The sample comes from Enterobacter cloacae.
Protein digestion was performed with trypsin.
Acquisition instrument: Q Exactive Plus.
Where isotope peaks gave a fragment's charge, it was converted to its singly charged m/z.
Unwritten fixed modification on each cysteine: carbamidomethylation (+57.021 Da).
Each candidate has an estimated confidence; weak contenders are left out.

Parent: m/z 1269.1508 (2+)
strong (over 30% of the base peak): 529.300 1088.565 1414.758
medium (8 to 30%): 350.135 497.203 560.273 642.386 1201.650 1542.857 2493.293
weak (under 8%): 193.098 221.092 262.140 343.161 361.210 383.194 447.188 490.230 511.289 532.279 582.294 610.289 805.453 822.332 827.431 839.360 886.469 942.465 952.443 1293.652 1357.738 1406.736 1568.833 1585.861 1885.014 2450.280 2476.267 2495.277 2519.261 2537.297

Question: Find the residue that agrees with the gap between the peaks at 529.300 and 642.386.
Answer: Gap of 113.086 observed, consistent with residue mass 113.084 for leucine or isoleucine (L/I).

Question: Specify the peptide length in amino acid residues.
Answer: Residue count: 23.

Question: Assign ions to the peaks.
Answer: y_2 +DK (262.14); y_3 +V (361.21); y_5 +PA (529.30); y_6 +I (642.39); y_7 +Y (805.45); y_10 +PGE (1088.57); y_11 +I (1201.65); y_13 +GV (1357.74); y_14 +G (1414.76); y_15 +K(carb) (1585.86); b_2 +GY (221.09); b_3 +E (350.14); b_4 +F (497.20); b_5 +I (610.29); b_7 +ND (839.36); b_8 +I (952.44); y_5-H2O (511.29); y_15-NH3 (1568.83); b_7-NH3 (822.33); a_2 (193.10); a_5 (582.29); precursor (2537.30); int(IND) (343.16); int(PAVD) (383.19); int(PGEY) (447.19); int(FIND) (490.23); int(PGEYI) (560.27)

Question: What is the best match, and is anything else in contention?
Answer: GYEFINDIK(carb)GGVIPGEYIPAVDK
Est. probability: 0.90